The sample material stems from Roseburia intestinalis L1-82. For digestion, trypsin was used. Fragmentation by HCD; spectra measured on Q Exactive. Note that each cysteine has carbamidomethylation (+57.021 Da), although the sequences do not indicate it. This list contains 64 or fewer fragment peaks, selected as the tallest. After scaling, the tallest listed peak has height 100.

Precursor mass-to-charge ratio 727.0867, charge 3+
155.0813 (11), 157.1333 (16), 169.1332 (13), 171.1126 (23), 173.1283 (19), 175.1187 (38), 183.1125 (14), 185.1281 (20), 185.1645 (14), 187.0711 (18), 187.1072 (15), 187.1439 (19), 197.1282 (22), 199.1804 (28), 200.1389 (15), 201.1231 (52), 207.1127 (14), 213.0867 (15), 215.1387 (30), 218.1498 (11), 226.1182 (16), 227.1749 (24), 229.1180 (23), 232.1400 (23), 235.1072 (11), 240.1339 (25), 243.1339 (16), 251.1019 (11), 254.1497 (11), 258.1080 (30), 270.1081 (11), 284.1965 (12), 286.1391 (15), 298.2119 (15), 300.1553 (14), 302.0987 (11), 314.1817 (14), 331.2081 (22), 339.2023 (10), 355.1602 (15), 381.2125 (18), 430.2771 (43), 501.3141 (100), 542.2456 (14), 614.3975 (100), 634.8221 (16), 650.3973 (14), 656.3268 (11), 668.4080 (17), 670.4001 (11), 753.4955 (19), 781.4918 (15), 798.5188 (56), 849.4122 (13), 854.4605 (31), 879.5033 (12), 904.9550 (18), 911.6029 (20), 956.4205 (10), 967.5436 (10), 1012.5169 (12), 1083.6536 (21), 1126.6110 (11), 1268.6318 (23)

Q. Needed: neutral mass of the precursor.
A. Multiplying (m/z − 1.00728) by 3 gives a neutral mass of 2178.238 Da.

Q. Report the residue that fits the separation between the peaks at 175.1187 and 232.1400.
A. A residue mass of 57.0215, that of glycine (G), matches the observed gap of 57.0213.

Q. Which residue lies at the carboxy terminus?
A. R, arginine.

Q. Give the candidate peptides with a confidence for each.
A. LAKPDSIELEGDLALIAVVGR (confidence 99%)

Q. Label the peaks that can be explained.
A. 614.3975 y6 | 501.3141 y5 | 798.5188 y8 | 201.1231 SI internal | 430.2771 y4 | 175.1187 y1 | 854.4605 b8 | 215.1387 IE-CO internal | 199.1804 LI-CO internal | 227.1749 LI internal | 229.1180 DL internal | 171.1126 AV internal | 232.1400 y2 | 1268.6318 b12 | 197.1282 b4-NH3++ | 331.2081 y3 | 1083.6536 y11 | 185.1281 b2 | 911.6029 y9 | 173.1283 SI-CO internal | 187.0711 EG internal | 243.1339 IE internal | 157.1333 a2 | 634.8221 b12++ | 298.2119 LAL internal | 213.0867 PD internal | 200.1389 AK internal | 781.4918 y8-NH3 | 286.1391 GDL internal | 300.1553 LEG internal | 183.1125 SI-H2O internal | 542.2456 PDSIE internal | 314.1817 y3-NH3 | 284.1965 IAV internal | 302.0987 EGD internal | 254.1497 b5-H2O++ | 967.5436 b9